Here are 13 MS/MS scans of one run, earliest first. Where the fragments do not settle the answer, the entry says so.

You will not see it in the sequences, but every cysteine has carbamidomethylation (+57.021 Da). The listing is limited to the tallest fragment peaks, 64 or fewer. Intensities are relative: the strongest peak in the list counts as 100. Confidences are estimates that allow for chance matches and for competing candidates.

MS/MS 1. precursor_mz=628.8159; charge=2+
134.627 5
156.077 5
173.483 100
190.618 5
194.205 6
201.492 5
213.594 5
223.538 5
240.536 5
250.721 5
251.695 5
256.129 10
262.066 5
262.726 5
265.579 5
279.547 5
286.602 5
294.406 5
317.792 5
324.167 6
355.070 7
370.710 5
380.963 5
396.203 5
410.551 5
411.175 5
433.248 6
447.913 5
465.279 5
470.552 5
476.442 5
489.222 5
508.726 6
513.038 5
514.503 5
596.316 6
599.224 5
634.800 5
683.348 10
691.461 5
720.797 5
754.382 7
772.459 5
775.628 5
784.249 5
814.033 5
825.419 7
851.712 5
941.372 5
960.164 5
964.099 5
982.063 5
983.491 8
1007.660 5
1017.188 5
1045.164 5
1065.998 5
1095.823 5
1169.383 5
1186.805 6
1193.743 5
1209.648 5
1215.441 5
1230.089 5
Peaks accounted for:
156.077,y1
324.167,y3
596.316,y6
683.348,y7
754.382,y8
825.419,y9
983.491,y11
256.129,b3-H2O
Matches:
#1 SSVSAAASSGKPAH	highly likely, 90%
Modifications: none
Molecular formula: C51H85N17O20
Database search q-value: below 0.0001

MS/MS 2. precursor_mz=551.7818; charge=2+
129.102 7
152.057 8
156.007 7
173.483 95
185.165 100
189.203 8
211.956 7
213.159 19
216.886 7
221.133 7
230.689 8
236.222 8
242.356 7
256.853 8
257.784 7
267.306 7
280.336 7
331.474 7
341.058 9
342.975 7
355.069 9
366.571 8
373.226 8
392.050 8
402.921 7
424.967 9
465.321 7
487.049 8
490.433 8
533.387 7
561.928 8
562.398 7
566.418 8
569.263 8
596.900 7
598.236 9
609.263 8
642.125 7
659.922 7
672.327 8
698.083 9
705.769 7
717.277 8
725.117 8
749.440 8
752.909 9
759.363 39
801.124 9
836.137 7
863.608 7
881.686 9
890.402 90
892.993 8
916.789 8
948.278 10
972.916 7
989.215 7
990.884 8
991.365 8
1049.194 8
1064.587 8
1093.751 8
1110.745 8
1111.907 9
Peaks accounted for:
672.327,y6
759.363,y7
890.402,y8
213.159,b2
129.102,y1-H2O
185.165,a2
Matches:
#1 VIMSGNQEPK	highly likely, 90%
Modifications: none
Molecular formula: C46H79N13O16S
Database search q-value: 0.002

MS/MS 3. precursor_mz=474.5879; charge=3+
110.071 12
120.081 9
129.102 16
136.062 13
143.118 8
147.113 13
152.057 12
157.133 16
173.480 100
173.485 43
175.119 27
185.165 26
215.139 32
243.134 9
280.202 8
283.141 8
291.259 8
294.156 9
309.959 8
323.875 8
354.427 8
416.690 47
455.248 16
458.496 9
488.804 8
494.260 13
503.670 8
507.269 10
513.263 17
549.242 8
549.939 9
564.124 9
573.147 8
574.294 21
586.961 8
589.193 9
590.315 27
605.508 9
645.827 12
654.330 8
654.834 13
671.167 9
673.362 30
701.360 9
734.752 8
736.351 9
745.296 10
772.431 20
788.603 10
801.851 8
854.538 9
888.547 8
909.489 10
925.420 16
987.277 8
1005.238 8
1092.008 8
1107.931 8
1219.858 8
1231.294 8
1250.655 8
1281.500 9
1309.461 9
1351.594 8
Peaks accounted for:
175.119,y1
574.294,y6
673.362,y7
772.431,y8
909.489,y9
455.248,y9²⁺
590.315,y12²⁺
654.834,y13²⁺
243.134,b2
513.263,b5
645.827,y13-H2O²⁺
215.139,a2
294.156,internal-GVH
110.071,immonium H
Matches:
#1 LENGVHVVSGTPGR	almost certain, 99%
Modifications: none
Molecular formula: C60H100N20O20
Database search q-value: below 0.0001

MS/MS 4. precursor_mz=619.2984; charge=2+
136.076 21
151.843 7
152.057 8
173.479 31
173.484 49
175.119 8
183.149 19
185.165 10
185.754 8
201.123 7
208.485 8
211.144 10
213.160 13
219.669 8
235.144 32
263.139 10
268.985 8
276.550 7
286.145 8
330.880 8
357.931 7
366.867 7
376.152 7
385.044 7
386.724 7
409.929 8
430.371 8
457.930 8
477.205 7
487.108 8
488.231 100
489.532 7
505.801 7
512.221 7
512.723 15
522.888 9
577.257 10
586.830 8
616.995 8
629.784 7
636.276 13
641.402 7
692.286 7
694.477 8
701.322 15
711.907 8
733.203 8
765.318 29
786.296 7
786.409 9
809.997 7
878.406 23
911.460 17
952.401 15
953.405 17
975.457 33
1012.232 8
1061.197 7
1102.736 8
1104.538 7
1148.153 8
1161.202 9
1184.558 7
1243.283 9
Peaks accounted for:
175.119,y1
636.276,y5
765.318,y6
878.406,y7
975.457,y8
488.231,y8²⁺
263.139,b2
701.322,y6-CH4SO
911.460,y8-CH4SO
235.144,a2
136.076,immonium Y
Matches:
#1 YVPLEAM(ox)QDR	almost certain, 99%
Modifications: oxidation on M7
Molecular formula: C53H84N14O18S
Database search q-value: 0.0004

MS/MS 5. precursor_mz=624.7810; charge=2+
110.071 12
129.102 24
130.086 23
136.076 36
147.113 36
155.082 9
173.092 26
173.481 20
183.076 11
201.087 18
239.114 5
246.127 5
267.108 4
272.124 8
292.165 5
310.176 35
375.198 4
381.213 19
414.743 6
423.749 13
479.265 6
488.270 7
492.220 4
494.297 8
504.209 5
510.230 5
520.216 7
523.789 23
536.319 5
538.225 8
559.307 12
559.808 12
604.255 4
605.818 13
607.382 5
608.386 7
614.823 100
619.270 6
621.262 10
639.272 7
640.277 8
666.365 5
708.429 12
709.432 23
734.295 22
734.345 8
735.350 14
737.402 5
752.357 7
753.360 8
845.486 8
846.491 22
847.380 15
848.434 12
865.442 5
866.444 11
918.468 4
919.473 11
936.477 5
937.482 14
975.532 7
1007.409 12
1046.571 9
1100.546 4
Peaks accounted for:
375.198,y3
619.270,y5
734.295,y6
847.380,y7
1007.409,y8
504.209,y8²⁺
Matches:
#1 AGLCIDEDEAR	highly likely, 90%
Modifications: only the fixed ones
Molecular formula: C49H81N15O21S
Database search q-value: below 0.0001
Apparently also in the isolation window: EAAEHTLLAYK, 2+, precursor 623.33. Ions: y1 147.113, b2 201.087, b3 272.124, y2 310.176, y3 381.213, y4 494.297, b5 538.225, y5 607.382, b6 639.272, y6 708.429, b7 752.357, y7 845.486, b8 865.442, b9 936.477

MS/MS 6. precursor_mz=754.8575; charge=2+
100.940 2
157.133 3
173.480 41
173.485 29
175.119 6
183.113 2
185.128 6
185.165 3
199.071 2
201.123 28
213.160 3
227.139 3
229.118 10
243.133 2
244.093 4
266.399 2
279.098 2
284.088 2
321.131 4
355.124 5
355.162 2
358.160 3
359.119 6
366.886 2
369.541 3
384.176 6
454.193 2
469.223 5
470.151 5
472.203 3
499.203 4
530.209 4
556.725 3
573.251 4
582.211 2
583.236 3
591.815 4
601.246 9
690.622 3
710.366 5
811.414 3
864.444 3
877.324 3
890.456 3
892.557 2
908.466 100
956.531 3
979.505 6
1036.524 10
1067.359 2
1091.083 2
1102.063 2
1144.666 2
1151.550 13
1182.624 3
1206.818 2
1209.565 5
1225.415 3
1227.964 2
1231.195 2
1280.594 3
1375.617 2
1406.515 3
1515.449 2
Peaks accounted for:
175.119,y1
469.223,y3
710.366,y6
811.414,y7
908.466,y8
979.505,y9
1036.524,y10
1151.550,y11
1280.594,y12
229.118,b2
358.160,b3
530.209,b5
601.246,b6
890.456,y8-H2O
583.236,b6-H2O
201.123,a2
573.251,a6
243.133,internal-LE
244.093,internal-DGA
Matches:
#1 DLEDGAPTAAVMYR	almost certain, 99%
Modifications: none
Molecular formula: C64H101N17O23S
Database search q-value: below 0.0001

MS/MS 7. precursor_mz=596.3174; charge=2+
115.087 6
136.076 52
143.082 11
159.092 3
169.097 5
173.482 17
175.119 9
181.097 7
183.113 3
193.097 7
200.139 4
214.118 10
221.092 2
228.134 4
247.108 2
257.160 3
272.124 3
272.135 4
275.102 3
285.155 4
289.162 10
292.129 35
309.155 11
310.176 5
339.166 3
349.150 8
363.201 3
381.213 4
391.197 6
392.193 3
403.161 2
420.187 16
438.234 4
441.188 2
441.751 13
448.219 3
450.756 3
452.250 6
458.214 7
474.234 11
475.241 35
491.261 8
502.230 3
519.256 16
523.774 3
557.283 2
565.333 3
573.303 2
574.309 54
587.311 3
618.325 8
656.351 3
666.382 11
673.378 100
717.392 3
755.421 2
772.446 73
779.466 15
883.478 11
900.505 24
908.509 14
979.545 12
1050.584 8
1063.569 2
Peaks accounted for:
175.119,y1
289.162,y2
475.241,y3
574.309,y4
673.378,y5
772.446,y6
900.505,y7
450.756,y7²⁺
1063.569,y8
292.129,b3
420.187,b4
519.256,b5
618.325,b6
717.392,b7
272.135,y2-NH3
458.214,y3-NH3
557.283,y4-NH3
656.351,y5-NH3
755.421,y6-NH3
883.478,y7-NH3
523.774,y8-NH3²⁺
403.161,b4-NH3
502.230,b5-NH3
392.193,a4
491.261,a5
587.311,precursor-H2O²⁺
193.097,internal-GY-CO
200.139,internal-QV-CO
221.092,internal-GY
228.134,internal-QV
349.150,internal-GYQ
391.197,internal-YQV
448.219,internal-GYQV
136.076,immonium Y
159.092,immonium W
Matches:
#1 AGYQVVVWNR	almost certain, 99%
Modifications: none
Molecular formula: C55H82N16O14
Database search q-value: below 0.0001
Apparently also in the isolation window: AAAAELTLAAYK, 2+, precursor 596.83. Ions: b2 143.082, b3 214.118, b4 285.155, y2 310.176, y3 381.213, y4 452.250, y5 565.333, y6 666.382, y7 779.466, y8 908.509, y9 979.545, y10 1050.584

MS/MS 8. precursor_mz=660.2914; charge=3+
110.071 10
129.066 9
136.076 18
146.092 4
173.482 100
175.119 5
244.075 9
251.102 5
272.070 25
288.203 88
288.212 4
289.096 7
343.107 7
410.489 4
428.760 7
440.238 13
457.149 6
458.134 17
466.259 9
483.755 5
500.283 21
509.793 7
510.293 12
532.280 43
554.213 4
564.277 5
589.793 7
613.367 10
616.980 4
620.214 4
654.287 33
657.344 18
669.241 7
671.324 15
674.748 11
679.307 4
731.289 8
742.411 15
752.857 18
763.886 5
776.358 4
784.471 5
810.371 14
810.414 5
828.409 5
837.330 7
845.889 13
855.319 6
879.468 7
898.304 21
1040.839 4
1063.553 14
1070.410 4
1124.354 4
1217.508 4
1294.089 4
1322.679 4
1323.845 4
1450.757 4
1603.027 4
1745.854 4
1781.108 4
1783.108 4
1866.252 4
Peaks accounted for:
175.119,y1
288.203,y2
500.283,y4
613.367,y5
742.411,y6
879.468,y7
440.238,y7²⁺
483.755,y8²⁺
1063.553,y9
532.280,y9²⁺
589.793,y10²⁺
671.324,y11²⁺
752.857,y12²⁺
810.371,y13²⁺
845.889,y14²⁺
289.096,b2
272.070,b2-NH3
343.107,b3-NH3
457.149,b4-H2O
458.134,b4-NH3
620.214,b5-H2O
898.304,b7-H2O
674.748,b11-H2O²⁺
731.289,b12-H2O²⁺
837.330,b14-H2O²⁺
654.287,precursor-H2O³⁺
564.277,internal-PSHEI
110.071,immonium H
136.076,immonium Y
Matches:
#1 QCADYYDPSHEIPDLR	almost certain, 99%
Modifications: only the fixed ones
Molecular formula: C85H123N23O30S
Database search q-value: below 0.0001

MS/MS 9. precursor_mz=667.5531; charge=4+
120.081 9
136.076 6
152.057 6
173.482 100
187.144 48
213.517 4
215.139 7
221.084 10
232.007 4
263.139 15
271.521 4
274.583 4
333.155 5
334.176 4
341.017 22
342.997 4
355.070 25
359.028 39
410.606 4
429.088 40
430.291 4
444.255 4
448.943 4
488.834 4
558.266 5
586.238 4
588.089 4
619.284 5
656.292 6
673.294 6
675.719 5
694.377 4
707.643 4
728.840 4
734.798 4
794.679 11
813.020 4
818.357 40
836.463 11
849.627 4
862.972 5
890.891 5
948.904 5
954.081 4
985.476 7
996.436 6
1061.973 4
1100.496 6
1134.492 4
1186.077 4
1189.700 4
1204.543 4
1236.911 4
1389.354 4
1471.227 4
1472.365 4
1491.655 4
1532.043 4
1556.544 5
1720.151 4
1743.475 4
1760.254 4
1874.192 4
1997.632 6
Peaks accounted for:
558.266,y4
673.294,y5
985.476,y8
1100.496,y9
619.284,y10²⁺
996.436,y17²⁺
707.643,y18³⁺
1134.492,y19²⁺
794.679,y20³⁺
818.357,y21³⁺
215.139,b2
187.144,a2
333.155,internal-ANF
120.081,immonium F
136.076,immonium Y
Matches:
#1 TLANFESGHQDMVHDAQLDYYGR	highly likely, 90%
Modifications: none
Molecular formula: C115H167N33O39S
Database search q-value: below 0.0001

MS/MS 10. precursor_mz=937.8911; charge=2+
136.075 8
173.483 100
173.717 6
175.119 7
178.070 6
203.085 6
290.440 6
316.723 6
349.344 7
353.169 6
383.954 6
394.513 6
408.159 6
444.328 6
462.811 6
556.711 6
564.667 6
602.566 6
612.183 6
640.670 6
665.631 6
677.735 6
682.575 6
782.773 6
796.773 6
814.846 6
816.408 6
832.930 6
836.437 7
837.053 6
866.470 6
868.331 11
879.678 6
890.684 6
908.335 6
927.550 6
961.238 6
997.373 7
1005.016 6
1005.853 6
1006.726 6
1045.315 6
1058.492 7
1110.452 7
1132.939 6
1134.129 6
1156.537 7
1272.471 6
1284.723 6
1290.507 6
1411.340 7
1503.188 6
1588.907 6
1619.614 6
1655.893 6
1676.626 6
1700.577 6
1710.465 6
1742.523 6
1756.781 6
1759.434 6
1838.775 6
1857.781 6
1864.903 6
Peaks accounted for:
175.119,y1
868.331,y7
997.373,y8
1110.452,y9
203.085,b2
Matches:
#1 AMEFAGSAIEGMNM(ox)DER	about even, 50%
#2 AMEFAGSAIEGM(ox)NMDER	about even, 40%

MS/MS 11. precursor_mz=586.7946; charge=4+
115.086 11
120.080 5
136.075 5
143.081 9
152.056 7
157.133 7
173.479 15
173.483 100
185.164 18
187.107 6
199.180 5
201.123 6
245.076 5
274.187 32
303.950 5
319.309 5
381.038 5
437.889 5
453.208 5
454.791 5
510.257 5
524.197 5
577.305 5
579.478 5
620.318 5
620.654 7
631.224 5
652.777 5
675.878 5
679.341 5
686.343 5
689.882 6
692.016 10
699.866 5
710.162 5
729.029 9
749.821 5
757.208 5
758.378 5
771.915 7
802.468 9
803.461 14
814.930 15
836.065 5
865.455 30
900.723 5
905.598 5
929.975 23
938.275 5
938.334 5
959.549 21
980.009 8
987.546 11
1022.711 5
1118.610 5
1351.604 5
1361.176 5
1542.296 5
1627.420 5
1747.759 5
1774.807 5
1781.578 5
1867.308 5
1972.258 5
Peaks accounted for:
274.187,y2
689.882,y11²⁺
814.930,y13²⁺
865.455,y14²⁺
577.305,y14³⁺
929.975,y15²⁺
620.318,y15³⁺
758.378,y19³⁺
143.081,b2
115.086,a2
120.080,immonium F
136.075,immonium Y
620.654,y15³⁺ 13C
Matches:
#1 AAEDVETSYIHFRPIPEDVR	highly likely, 90%
Modifications: none
Molecular formula: C104H158N28O34
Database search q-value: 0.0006

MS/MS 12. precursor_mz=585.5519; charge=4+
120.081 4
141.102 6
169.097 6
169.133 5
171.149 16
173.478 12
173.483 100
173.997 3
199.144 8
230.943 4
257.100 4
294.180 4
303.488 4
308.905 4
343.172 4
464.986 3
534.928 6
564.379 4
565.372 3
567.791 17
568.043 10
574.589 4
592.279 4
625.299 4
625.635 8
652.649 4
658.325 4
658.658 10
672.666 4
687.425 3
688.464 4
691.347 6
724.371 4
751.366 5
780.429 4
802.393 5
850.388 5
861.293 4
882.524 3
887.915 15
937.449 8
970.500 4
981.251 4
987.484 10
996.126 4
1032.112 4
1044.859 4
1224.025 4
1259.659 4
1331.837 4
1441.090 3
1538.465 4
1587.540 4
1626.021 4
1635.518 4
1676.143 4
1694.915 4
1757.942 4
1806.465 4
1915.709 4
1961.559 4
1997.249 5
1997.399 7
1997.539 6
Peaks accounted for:
294.180,y2
780.429,y6
751.366,y12²⁺
534.928,y13³⁺
887.915,y15²⁺
592.279,y15³⁺
937.449,y16²⁺
625.299,y16³⁺
658.325,y17³⁺
691.347,y18³⁺
724.371,y19³⁺
567.791,y20⁴⁺
169.097,b2
565.372,b6
850.388,y14-H2O²⁺
141.102,a2
120.081,immonium F
568.043,y20⁴⁺ 13C
625.635,y16³⁺ 13C
Matches:
#1 APVVVVGDTHGQFHDLMEIFK	highly likely, 90%
Modifications: none
Molecular formula: C107H163N27O30S
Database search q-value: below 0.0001

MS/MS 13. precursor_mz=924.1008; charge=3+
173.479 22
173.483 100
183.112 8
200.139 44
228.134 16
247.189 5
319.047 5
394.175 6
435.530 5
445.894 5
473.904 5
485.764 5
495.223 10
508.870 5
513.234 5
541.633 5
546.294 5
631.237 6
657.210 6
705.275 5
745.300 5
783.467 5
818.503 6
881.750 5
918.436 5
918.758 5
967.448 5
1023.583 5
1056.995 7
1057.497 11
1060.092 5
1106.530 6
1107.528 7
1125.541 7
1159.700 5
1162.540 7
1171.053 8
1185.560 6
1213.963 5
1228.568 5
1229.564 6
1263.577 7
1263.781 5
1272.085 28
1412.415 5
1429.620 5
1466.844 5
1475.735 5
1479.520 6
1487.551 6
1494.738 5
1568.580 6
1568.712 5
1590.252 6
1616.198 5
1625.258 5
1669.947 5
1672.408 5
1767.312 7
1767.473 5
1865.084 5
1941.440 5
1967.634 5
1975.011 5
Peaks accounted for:
394.175,y3
495.223,y4
967.448,y9
1185.560,y11
1056.995,y19²⁺
1106.530,y20²⁺
1171.053,y21²⁺
1228.568,y22²⁺
1272.085,y23²⁺
228.134,b2
1162.540,y21-NH3²⁺
1263.577,y23-NH3²⁺
1568.712,b14-NH3
200.139,a2
1057.497,y19²⁺ 13C
Matches:
#1 NLSDEVDDDALRELFANSGTITSCK	highly likely, 90%
Modifications: only the fixed ones
Molecular formula: C114H184N32O46S
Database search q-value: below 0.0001

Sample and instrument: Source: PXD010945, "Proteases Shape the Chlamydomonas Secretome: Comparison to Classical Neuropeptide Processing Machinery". Biological source: Chlamydomonas reinhardtii. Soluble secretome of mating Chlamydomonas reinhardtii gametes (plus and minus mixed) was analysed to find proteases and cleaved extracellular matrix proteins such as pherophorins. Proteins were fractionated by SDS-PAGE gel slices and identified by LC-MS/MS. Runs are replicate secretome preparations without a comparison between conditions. The sample: material: soluble secretome of mating gametes; extract: SDS-PAGE gel slice, tryptic digest. The peptides result from digestion with trypsin. Recorded with HCD fragmentation (instrument: Orbitrap Fusion).